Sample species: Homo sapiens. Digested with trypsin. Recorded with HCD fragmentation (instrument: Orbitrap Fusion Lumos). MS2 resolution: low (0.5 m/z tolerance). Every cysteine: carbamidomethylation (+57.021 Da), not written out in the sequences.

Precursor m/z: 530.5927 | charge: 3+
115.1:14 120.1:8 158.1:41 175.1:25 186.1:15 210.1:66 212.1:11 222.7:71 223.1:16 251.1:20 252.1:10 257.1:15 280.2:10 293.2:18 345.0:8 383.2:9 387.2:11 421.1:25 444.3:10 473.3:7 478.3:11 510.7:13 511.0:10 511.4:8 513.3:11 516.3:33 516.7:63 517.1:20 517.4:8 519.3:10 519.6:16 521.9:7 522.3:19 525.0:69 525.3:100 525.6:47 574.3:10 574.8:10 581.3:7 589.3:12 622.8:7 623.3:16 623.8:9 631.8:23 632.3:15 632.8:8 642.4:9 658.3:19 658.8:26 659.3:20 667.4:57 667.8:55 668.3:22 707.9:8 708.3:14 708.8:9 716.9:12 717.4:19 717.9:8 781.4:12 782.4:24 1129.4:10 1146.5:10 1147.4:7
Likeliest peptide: (+43.01)-NVADDTRSEDLRR
Certainty: probable, 90%
PTMs: carbamylation on the N-terminus; Molecular formula: C61H104N24O26; Calculated mass: 1588.7554 Da; Precursor error: +0.6 ppm; Share of listed intensity explained: 25%; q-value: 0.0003; From protein: Serine/arginine-rich splicing factor 10 (SRSF10, O75494); Protein's organism: Homo sapiens; Measured neutral mass: 1588.756 Da; Order not fixed by the main ion series: D5-T6, R7-E9, L11-R12
Peak assignments:
115.1:14[?] 120.1:8[?] 158.1:41[b1] 175.1:25[y1] 186.1:15[?] 210.1:66[?] 212.1:11[?] 222.7:71[?] 223.1:16[?] 251.1:20[?] 252.1:10[?] 257.1:15[b2] 280.2:10[?] 293.2:18[?] 345.0:8[?] 383.2:9[?] 387.2:11[?] 421.1:25[?] 444.3:10[y3] 473.3:7[?] 478.3:11[?] 510.7:13[?] 511.0:10[?] 511.4:8[?] 513.3:11[?] 516.3:33[b9^2] 516.7:63[?] 517.1:20[?] 517.4:8[?] 519.3:10[?] 519.6:16[?] 521.9:7[?] 522.3:19[?] 525.0:69[parent-H2O^3] 525.3:100[?] 525.6:47[?] 574.3:10[?] 574.8:10[y9^2] 581.3:7[?] 589.3:12[?] 622.8:7[y10-H2O^2] 623.3:16[?] 623.8:9[?] 631.8:23[y10^2] 632.3:15[?] 632.8:8[?] 642.4:9[?] 658.3:19[?] 658.8:26[?] 659.3:20[b6] 667.4:57[y11^2] 667.8:55[?] 668.3:22[?] 707.9:8[?] 708.3:14[?] 708.8:9[?] 716.9:12[y12^2] 717.4:19[?] 717.9:8[?] 781.4:12[?] 782.4:24[?] 1129.4:10[?] 1146.5:10[b10] 1147.4:7[?]